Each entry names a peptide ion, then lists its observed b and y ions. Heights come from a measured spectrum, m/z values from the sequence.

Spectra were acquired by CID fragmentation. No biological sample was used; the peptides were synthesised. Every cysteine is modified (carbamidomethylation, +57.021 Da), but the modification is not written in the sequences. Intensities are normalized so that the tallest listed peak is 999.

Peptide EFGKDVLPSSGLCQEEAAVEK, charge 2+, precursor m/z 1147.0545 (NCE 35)
375.224	20	y(3)+
446.261	10	y(4)+
462.235	10	b(4)+
517.298	30	y(5)+
559.280	90	b(11)++
577.262	10	b(5)+
646.341	20	y(6)+
660.809	20	y(12)++
676.330	40	b(6)+
775.383	10	y(7)+
789.414	180	b(7)+
886.467	20	b(8)+
903.442	10	y(8)+
973.499	20	b(9)+
980.488	20	y(18)++
1009.480	70	b(19)++
1060.531	30	b(10)+
1063.472	50	y(9)+
1074.002	20	b(20)++
1082.533	60	y(20)++
1176.557	10	y(10)+
1230.636	30	b(12)+
1233.578	60	y(11)+
1320.610	50	y(12)+
1390.667	10	b(13)+
1407.642	30	y(13)+
1504.695	999	y(14)+
1617.779	160	y(15)+
1716.847	60	y(16)+
1776.811	20	b(16)+
1831.874	50	y(17)+
1918.885	10	b(18)+

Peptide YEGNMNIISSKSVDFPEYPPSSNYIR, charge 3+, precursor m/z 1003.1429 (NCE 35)
467.243	230	y(8)++
548.775	30	y(9)++
565.309	10	y(4)+
595.218	20	b(5)+
652.341	30	y(5)+
661.822	240	y(11)++
662.814	40	b(12)++
709.261	10	b(6)+
712.348	10	b(13)++
735.357	140	y(12)++
739.373	30	y(6)+
769.861	40	b(14)++
822.345	60	b(7)+
836.426	170	y(7)+
843.396	60	b(15)++
885.920	20	y(15)++
891.922	20	b(16)++
933.479	999	y(8)+
935.429	140	b(8)+
949.968	20	y(16)++
956.443	60	b(17)++
993.484	60	y(17)++
1022.461	10	b(9)+
1037.000	220	y(18)++
1037.975	290	b(18)++
1086.501	30	b(19)++
1093.542	240	y(19)++
1096.542	140	y(9)+
1135.028	10	b(20)++
1150.084	60	y(20)++
1178.544	20	b(21)++
1207.105	100	y(21)++
1225.585	60	y(10)+
1237.588	20	b(11)+
1272.626	50	y(22)++
1279.081	20	b(23)++
1322.638	260	y(11)+
1324.620	70	b(12)+
1329.647	10	y(23)++
1358.158	160	y(24)++
1360.613	10	b(24)++
1417.155	10	b(25)++
1423.689	40	b(13)+
1469.706	50	y(12)+
1538.716	70	b(14)+
1584.733	30	y(13)+
1685.784	160	b(15)+
1911.879	10	b(17)+

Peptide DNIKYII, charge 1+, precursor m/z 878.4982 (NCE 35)
343.161	130	b(3)+
471.256	120	b(4)+
536.344	80	y(4)+
634.320	569	b(5)+
649.428	40	y(5)+
747.404	999	b(6)+
763.471	80	y(6)+

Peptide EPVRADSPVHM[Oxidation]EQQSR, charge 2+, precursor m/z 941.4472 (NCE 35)
518.268	154	y(4)+
668.336	999	b(6)+
755.368	77	b(7)+
828.400	77	y(14)++
876.926	884	y(15)++
931.405	38	y(7)+
1214.558	768	y(10)+
1364.626	38	b(12)+

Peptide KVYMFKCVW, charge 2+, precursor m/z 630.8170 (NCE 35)
205.097	290	y(1)+
228.171	70	b(2)+
261.641	20	b(4)++
304.166	90	y(2)+
370.183	30	y(5)++
391.234	140	b(3)+
399.223	40	b(6)++
435.704	30	y(6)++
464.196	110	y(3)+
479.238	80	b(7)++
517.235	40	y(7)++
522.274	250	b(4)+
528.772	999	b(8)++
566.770	40	y(8)++
592.291	250	y(4)+
669.343	509	b(5)+
739.360	310	y(5)+
797.438	340	b(6)+
870.400	260	y(6)+
957.469	110	b(7)+
1033.463	709	y(7)+
1056.537	480	b(8)+
1132.532	330	y(8)+

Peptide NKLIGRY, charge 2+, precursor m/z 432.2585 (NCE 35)
182.081	60	y(1)+
243.145	290	b(2)+
311.190	10	y(5)++
338.182	190	y(2)+
341.722	100	b(6)++
356.229	400	b(3)+
375.237	170	y(6)++
395.204	300	y(3)+
469.313	150	b(4)+
508.288	899	y(4)+
621.372	999	y(5)+
682.436	70	b(6)+

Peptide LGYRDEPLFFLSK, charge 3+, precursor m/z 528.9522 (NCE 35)
171.113	30	b(2)+
234.145	40	y(2)+
245.642	10	b(4)++
303.156	70	b(5)++
321.186	80	y(5)++
347.229	90	y(3)+
367.677	110	b(6)++
377.729	10	y(6)++
416.203	420	b(7)++
426.255	729	y(7)++
472.745	679	b(8)++
490.277	40	b(4)+
494.297	350	y(4)+
546.280	160	b(9)++
605.304	70	b(5)+
619.814	100	b(10)++
626.340	30	y(10)++
641.366	999	y(5)+
676.356	50	b(11)++
707.872	460	y(11)++
719.872	30	b(12)++
734.347	350	b(6)+
736.383	739	y(12)++
754.450	150	y(6)+
831.400	90	b(7)+
851.503	170	y(7)+
944.484	110	b(8)+
980.545	10	y(8)+
1091.552	10	b(9)+

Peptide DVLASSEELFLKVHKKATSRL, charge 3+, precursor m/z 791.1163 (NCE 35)
328.187	70	b(3)+
399.224	40	b(4)+
402.259	10	y(7)++
470.788	30	y(8)++
476.283	20	y(4)+
486.256	10	b(5)+
520.322	60	y(9)++
547.320	70	y(5)+
584.370	50	y(10)++
640.912	70	y(11)++
675.415	110	y(6)+
702.330	20	b(7)+
714.446	200	y(12)++
716.390	20	b(13)++
770.988	130	y(13)++
803.510	50	y(7)+
831.373	10	b(8)+
835.509	150	y(14)++
848.967	100	b(15)++
900.031	170	y(15)++
913.015	40	b(16)++
940.569	40	y(8)+
943.547	400	y(16)++
944.457	120	b(9)+
948.533	20	b(17)++
987.063	989	y(17)++
1022.581	999	y(18)++
1039.637	40	y(9)+
1079.123	559	y(19)++
1091.526	10	b(10)+
1167.732	10	y(10)+
1204.610	10	b(11)+
1431.773	10	b(13)+

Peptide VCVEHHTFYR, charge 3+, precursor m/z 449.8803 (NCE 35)
243.129	80	y(3)++
260.106	140	b(2)+
338.182	20	y(2)+
359.175	20	b(3)+
362.182	80	y(5)++
381.671	40	b(6)++
430.712	160	y(6)++
432.195	50	b(7)++
485.251	30	y(3)+
488.217	10	b(4)+
495.233	80	y(7)++
544.767	999	y(8)++
586.298	70	y(4)+
587.261	20	b(9)++
625.276	420	b(5)+
723.357	30	y(5)+

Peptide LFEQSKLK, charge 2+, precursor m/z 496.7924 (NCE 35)
147.113	20	y(1)+
260.197	50	y(2)+
261.160	260	b(2)+
367.198	40	b(6)++
388.292	30	y(3)+
390.202	50	b(3)+
440.250	260	y(7)++
475.324	120	y(4)+
518.261	30	b(4)+
603.382	230	y(5)+
605.293	30	b(5)+
732.425	999	y(6)+
733.388	370	b(6)+
846.472	150	b(7)+
879.493	110	y(7)+

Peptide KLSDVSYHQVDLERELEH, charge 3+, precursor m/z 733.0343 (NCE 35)
242.186	20	b(2)+
272.160	20	b(5)++
285.119	70	y(2)+
315.676	30	b(6)++
329.218	20	b(3)+
342.177	80	y(5)++
397.208	80	b(7)++
398.203	80	y(3)+
406.698	20	y(6)++
444.245	60	b(4)+
463.241	130	y(7)++
465.738	50	b(8)++
520.754	70	y(8)++
527.246	70	y(4)+
529.767	100	b(9)++
543.314	90	b(5)+
570.288	50	y(9)++
579.301	30	b(10)++
630.346	200	b(6)+
634.318	80	y(10)++
636.815	150	b(11)++
683.347	70	y(5)+
693.357	70	b(12)++
702.847	170	y(11)++
757.878	30	b(13)++
784.379	70	y(12)++
793.409	40	b(7)+
812.390	70	y(6)+
827.895	290	y(13)++
835.928	30	b(14)++
877.429	360	y(14)++
900.450	140	b(15)++
925.474	200	y(7)+
930.468	80	b(8)+
934.942	80	y(15)++
956.992	200	b(16)++
978.458	939	y(16)++
1021.513	999	b(17)++
1035.000	789	y(17)++
1040.501	240	y(8)+
1058.526	20	b(9)+
1139.569	110	y(9)+
1267.628	40	y(10)+
1272.622	30	b(11)+

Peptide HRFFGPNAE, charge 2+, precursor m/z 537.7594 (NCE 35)
219.098	20	y(2)+
294.167	130	b(2)+
294.656	20	b(4)++
323.166	20	b(5)++
371.693	30	b(6)++
428.714	629	b(7)++
430.193	180	y(4)+
441.236	70	b(3)+
464.233	999	b(8)++
469.230	10	y(8)++
487.215	210	y(5)+
588.304	290	b(4)+
634.283	60	y(6)+
645.326	130	b(5)+
742.378	20	b(6)+
781.352	80	y(7)+
856.421	60	b(7)+
927.458	30	b(8)+
937.453	40	y(8)+

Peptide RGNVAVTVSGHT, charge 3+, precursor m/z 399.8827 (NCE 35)
120.066	23	y(1)+
129.066	34	y(2)++
201.093	79	y(4)++
214.130	11	b(2)+
249.643	238	b(5)++
250.627	102	y(5)++
257.124	102	y(2)+
299.177	340	b(6)++
301.151	420	y(6)++
314.146	375	y(3)+
328.173	91	b(3)+
349.701	522	b(7)++
350.685	295	y(7)++
386.203	79	y(8)++
401.178	23	y(4)+
427.241	193	b(4)+
442.751	999	b(9)++
492.759	23	y(10)++
498.278	431	b(5)+
500.246	284	y(5)+
521.270	34	y(11)++
539.791	136	b(11)++
597.347	261	b(6)+
601.294	352	y(6)+
698.394	91	b(7)+
700.362	136	y(7)+